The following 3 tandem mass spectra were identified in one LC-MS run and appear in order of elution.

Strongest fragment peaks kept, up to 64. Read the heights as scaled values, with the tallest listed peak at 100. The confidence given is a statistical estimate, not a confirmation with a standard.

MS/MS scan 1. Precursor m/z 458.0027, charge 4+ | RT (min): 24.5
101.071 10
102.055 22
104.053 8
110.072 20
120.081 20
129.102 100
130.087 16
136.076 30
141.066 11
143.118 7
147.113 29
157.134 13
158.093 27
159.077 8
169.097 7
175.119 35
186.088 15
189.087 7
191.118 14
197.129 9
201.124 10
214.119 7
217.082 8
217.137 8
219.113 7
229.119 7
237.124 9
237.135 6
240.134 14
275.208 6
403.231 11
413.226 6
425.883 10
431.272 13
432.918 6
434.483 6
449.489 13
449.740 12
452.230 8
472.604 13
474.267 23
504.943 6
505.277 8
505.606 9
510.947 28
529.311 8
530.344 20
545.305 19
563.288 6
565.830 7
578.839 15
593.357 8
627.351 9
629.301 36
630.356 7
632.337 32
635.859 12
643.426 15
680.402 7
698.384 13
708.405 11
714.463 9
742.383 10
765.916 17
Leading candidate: NAIDTEKSQQALVQKR
How sure: confident, 99%
Formula: C76H133N25O27
Precursor mass error: +0.8 ppm
Stretches of unproven order: N1-A2, T5-E6, S8-Q10, Q14-K15
Fragment ions: 175.119 [y1], 510.947 [y13+++], 158.093 [a2], 102.055 [E immonium], 530.344 [y4], 765.916 [y13++], 186.088 [b2], 643.426 [y5], 431.272 [y3], 472.604 [y12+++], 708.405 [y12++], 101.071 [Q immonium], 714.463 [y6], 593.357 [y10++], 529.311 [y9++]

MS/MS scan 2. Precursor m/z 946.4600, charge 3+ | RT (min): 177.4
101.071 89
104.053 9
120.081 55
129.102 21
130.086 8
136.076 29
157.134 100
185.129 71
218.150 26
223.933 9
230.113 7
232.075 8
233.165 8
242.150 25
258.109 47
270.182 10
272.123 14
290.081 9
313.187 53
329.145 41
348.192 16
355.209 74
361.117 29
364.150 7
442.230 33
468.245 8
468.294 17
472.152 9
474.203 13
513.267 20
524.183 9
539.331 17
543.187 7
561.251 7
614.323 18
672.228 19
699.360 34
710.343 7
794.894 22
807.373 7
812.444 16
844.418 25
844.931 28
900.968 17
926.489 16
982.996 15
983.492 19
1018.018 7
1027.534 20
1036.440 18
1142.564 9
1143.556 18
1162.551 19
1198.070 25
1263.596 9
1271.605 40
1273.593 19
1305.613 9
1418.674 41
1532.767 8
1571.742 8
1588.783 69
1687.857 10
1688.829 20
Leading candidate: ALQEAC[+57.0215]EAYLVGLFEDTNLC[+57.0215]AIHAK with an M+1 precursor
How sure: fairly confident, 90%
Formula: C124H194N32O40S2
Stretches of unproven order: A1-L2, C6-E7, A8-Y9, L13-F14, A24-K25
Fragment ions: 157.134 [a2], 101.071 [Q immonium], 355.209 [y3], 185.129 [b2], 1588.783 [y14], 120.081 [F immonium], 313.187 [b3], 258.109 [int. QE], 329.145 [int. QEA], 1271.605 [y11], 699.360 [y6], 442.230 [b4], 361.117 [int. EAC[+57.0215]], 136.076 [Y immonium], 218.150 [y2], 242.150 [int. LQ], 1198.070 [y21++], 794.894 [y14++], 129.102 [y1-H2O], 513.267 [b5], 1027.534 [y9], 1162.551 [y20++], 1036.440 [b9], 900.968 [y16++], 468.294 [y4], 539.331 [y5], 812.444 [y7], 926.489 [y8], 348.192 [int. AYL], 1687.857 [y15], 270.182 [int. LVG], 1142.564 [y10], 1305.613 [b12], 524.183 [int. C[+57.0215]EAY], 290.081 [int. C[+57.0215]E], 232.075 [int. AC[+57.0215]], 130.086 [y1-NH3], 1571.742 [y14-NH3], 230.113 [int. QE-CO], 364.150 [int. EAY], 1018.018 [y18++]

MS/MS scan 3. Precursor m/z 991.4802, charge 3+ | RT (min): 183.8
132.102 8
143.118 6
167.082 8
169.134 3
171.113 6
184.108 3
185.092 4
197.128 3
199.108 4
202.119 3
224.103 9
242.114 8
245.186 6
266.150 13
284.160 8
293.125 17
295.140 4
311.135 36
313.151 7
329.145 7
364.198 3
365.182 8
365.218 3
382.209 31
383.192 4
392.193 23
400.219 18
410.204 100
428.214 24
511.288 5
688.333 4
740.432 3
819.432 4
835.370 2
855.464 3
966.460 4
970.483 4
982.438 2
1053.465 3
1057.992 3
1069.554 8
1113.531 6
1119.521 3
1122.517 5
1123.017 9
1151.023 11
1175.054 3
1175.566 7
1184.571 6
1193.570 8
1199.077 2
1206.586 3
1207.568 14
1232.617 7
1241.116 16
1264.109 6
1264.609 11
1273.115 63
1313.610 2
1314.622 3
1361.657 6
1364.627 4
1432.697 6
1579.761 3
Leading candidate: SGPSVPVSVQTKDDVYEAFM[+15.9949]KEMEGLL
How sure: fairly confident, 85%
Competing matches: SGPSVPVSVQTKDDVYEAFMKEM[+15.9949]EGLL, doubtful, 5%
Formula: C130H206N30O45S2
Precursor mass error: -0.2 ppm
Stretches of unproven order: S1-P3, P6-V7, S8-Y16, K21-G25
Fragment ions (top candidate): 410.204 [b5-H2O], 1273.115 [y22++], 311.135 [b4-H2O], 428.214 [b5], 400.219 [a5], 1241.116 [y22-CH4SO++], 266.150 [int. PSV-H2O], 1264.609 [y22-NH3++], 1123.017 [y19-NH3++], 224.103 [b3-H2O], 167.082 [int. PS-H2O], 132.102 [y1], 284.160 [int. PSV], 242.114 [b3], 329.145 [b4], 1175.566 [y20++ 13C], 143.118 [int. GL-CO], 1113.531 [y9], 1184.571 [y10], 171.113 [int. GL], 1264.109 [y22-H2O++], 245.186 [y2], 511.288 [int. PVSVQ], 819.432 [y7], 185.092 [int. PS], 1364.627 [b25++], 966.460 [y8], 1175.054 [y20++], 169.134 [int. VP-CO], 197.128 [int. VP], 1314.622 [y11 13C], 1313.610 [y11]

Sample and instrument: Species sampled: Homo sapiens. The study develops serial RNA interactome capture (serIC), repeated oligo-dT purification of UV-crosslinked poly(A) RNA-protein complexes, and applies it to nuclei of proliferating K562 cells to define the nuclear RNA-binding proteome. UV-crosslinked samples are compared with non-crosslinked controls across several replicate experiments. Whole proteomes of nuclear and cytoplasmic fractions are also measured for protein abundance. The sample: strain: K562; material: nuclear fraction; extract: total protein; method: nanoLC-MS/MS Q Exactive Plus, data-dependent. Fragmentation method: HCD.